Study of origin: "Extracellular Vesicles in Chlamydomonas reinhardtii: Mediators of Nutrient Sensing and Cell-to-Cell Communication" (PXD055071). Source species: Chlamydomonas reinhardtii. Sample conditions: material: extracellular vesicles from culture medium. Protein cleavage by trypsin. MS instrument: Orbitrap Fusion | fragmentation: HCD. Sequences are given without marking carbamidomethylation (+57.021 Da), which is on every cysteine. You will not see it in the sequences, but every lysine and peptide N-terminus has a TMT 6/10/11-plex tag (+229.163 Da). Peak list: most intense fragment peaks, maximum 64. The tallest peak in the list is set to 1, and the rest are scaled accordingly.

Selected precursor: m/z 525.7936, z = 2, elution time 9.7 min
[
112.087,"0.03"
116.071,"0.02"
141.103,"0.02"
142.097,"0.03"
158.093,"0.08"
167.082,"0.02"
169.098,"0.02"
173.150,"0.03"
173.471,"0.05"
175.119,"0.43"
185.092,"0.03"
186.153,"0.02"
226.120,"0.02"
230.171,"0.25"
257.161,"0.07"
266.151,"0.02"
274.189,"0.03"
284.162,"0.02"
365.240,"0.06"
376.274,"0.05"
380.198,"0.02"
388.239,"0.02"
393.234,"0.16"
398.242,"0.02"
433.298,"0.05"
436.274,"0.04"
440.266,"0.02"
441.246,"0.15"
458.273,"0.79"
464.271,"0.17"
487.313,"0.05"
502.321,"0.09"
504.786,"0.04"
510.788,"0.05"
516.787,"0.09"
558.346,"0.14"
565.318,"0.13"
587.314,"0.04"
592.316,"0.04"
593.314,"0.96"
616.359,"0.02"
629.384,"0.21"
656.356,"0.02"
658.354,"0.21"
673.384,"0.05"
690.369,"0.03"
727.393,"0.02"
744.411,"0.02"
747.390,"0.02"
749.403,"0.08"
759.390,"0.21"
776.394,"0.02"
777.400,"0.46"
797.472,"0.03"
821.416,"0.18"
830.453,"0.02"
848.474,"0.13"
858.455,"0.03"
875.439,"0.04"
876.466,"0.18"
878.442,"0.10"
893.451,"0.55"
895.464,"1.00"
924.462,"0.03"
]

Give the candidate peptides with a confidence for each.
YAEPSVR
Est. probability: 99%

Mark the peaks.
593.31 [b3], 458.27 [y4], 777.40 [b5], 175.12 [y1], 230.17 [cleaved tag], 759.39 [b5-H2O], 658.35 [y6], 876.47 [b6], 464.27 [b2], 393.23 [b1], 441.25 [y4-NH3], 848.47 [a6], 565.32 [a3], 516.79 [parent-H2O²⁺], 158.09 [y1-NH3], 749.40 [a5], 257.16 [y2-NH3], 365.24 [a1], 436.27 [a2], 587.31 [y5], 690.37 [b4], 858.46 [b6-H2O], 274.19 [y2], 112.09 [imm(R-NH3)], 185.09 [PS internal], 266.15 [PSV-H2O internal], 440.27 [y4-H2O], 167.08 [PS-H2O internal], 284.16 [PSV internal]

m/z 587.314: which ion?
At m/z 587.314 the ion is y5, which denotes the last 5 residues (EPSVR), charge 1+.

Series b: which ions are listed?
b1, b2, b3, b4, b5 and b6.